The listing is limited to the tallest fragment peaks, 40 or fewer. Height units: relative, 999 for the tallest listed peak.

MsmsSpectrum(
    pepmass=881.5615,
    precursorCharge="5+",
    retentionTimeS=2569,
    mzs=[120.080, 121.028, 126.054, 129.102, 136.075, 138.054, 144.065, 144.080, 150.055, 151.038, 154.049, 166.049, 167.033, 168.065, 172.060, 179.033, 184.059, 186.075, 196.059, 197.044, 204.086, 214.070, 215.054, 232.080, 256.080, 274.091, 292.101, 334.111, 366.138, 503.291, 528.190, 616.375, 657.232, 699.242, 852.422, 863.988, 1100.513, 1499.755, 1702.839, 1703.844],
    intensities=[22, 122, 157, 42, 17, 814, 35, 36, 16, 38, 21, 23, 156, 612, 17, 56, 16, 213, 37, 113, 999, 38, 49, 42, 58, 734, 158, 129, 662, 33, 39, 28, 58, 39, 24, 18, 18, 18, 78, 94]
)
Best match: none found
Precursor neutral mass: 4402.771 Da

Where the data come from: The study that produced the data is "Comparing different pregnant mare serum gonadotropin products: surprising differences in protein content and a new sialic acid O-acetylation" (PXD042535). This sample is of Equus caballus origin. The study compares the protein composition and the site-specific N-glycosylation of four commercial pregnant mare serum gonadotropin (equine chorionic gonadotropin) products by proteomics. Each product is one run, analysed for protein identification and glycopeptides. 50 µg of each product digested by modified FASP (3K MWCO filter, DTT reduction, iodoacetamide alkylation) with trypsin or GluC for 16 h, C18 ZipTip desalting; LC-MS/MS on Q Exactive. Recorded for this sample: material: pregnant mare serum gonadotropin product; product: company B. For digestion, trypsin was used. Instrument of acquisition: Q Exactive.